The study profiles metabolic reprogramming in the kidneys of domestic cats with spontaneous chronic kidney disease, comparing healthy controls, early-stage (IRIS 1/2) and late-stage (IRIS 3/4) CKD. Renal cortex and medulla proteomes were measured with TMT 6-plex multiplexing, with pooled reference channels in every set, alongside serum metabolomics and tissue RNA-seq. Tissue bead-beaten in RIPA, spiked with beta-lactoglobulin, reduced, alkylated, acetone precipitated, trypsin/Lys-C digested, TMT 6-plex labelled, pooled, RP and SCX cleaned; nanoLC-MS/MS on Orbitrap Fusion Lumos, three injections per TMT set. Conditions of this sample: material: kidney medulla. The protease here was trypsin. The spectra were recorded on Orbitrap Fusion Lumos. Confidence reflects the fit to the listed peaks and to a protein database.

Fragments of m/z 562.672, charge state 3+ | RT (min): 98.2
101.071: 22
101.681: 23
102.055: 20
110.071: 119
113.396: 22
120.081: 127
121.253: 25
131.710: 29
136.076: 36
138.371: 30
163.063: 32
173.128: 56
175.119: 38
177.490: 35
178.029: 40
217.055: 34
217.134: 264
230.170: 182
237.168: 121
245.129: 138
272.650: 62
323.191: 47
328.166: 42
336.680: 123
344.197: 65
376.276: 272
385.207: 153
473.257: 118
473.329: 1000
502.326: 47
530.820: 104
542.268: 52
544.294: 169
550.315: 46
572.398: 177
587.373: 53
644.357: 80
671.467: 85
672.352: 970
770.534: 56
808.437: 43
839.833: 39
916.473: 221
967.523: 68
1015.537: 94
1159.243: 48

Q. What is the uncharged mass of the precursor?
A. In daltons, 1684.994, from (m/z − 1.00728) × 3.

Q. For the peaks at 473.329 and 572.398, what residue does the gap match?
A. The step is 99.069; valine (V) has residue mass 99.068 and matches it.

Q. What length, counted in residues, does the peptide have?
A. Number of residues: 11.

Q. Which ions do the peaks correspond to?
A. y1 +K(+229.16) (376.28), y2 +P (473.33), y2(2+) (237.17), y3 +V (572.40), y4 +V (671.47), y5 +V (770.53), b2 +(+229.16)-EN (473.26), b3 +A (544.29), b4 +Q (672.35), b6 +PF (916.47), b7 +V (1015.54), a4 (644.36), PF-CO internal (217.13), PF internal (245.13), PFV internal (344.20), Imm-Q (101.07), Imm-E (102.06), Imm-F (120.08), whole tag (230.17)

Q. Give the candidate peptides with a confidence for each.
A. (+229.16)-ENAQPFVVVPK(+229.16) [0.99]

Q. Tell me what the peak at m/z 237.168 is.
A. Assignment for m/z 237.168: y2(2+), i.e. the last 2 residues (PK), charge 2+.